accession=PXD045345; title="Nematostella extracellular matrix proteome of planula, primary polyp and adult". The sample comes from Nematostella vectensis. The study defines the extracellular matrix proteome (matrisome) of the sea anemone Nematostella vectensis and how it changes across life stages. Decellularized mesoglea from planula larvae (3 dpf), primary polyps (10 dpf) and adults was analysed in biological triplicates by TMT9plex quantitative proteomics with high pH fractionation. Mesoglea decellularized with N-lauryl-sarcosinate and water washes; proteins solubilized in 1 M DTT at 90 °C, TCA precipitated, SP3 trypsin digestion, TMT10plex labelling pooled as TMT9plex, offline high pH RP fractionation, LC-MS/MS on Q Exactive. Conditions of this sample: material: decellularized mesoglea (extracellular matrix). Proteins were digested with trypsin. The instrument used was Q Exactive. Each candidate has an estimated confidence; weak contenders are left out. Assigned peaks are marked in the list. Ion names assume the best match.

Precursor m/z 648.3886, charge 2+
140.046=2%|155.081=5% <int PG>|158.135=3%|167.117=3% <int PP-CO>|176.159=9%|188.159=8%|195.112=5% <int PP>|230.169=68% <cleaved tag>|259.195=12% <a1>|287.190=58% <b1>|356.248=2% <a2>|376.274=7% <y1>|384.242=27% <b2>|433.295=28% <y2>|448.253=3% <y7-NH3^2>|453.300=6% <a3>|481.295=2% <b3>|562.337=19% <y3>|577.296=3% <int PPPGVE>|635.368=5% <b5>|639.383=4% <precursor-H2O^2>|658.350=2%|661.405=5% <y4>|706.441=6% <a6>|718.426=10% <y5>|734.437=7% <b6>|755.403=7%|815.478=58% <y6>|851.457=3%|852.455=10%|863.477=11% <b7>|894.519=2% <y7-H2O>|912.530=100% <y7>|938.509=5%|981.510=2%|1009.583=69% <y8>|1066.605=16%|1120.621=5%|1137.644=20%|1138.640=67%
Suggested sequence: [TMT6plex]-GPPPGVEGK[TMT6plex], confident
Modifications: a TMT 6/10/11-plex tag on the N-terminus and a TMT 6/10/11-plex tag on K9 | Mass error: -1.9 ppm | Matched intensity: 77% | Bond coverage: 8 of 8 | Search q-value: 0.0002 | Protein: Plectin/eS10 N-terminal domain-containing protein (NEMVEDRAFT_v1g239161, A7RLM9)